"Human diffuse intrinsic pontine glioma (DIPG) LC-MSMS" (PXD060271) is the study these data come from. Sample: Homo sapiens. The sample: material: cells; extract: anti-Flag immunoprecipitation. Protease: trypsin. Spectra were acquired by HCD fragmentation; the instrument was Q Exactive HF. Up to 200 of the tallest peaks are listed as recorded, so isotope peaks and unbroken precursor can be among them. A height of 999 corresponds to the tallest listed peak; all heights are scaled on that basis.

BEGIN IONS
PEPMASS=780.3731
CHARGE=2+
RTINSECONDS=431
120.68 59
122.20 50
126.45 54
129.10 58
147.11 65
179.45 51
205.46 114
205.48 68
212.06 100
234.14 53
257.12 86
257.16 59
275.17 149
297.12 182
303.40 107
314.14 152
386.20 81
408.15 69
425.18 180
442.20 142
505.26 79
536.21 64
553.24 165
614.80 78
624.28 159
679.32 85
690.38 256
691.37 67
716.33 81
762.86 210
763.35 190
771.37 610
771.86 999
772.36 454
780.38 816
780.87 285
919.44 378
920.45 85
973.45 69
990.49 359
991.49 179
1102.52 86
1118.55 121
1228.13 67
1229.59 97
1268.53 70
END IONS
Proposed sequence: QGQQQAGGDGKTEQK - 0.99
Elemental formula: C61H102N22O26
Error: -1.2 ppm
Backbone bonds with an ion: 9 of 14
From protein: Isoform 2 of Heterogeneous nuclear ribonucleoprotein U (HNRNPU, Q00839-2)
Fragment annotation:
mz,ion
771.86,precursor-17^2
771.37,precursor-18^2
772.36,precursor-17^2 M+1
919.44,y9
990.49,y10
690.38,y6
297.12,b3-17
425.18,b4-17
991.49,y10 M+1
553.24,b5-17
624.28,b6-17
314.14,b3
275.17,y2
442.20,b4
1118.55,y11
1229.59,y12-17
257.12,internal QQ
679.32,y13-17^2
920.45,y9 M+1
386.20,y3-18
716.33,y14^2
505.26,y4
614.80,y12-18^2
973.45,y10-17
147.11,y1
257.16,y2-18
129.10,y1-18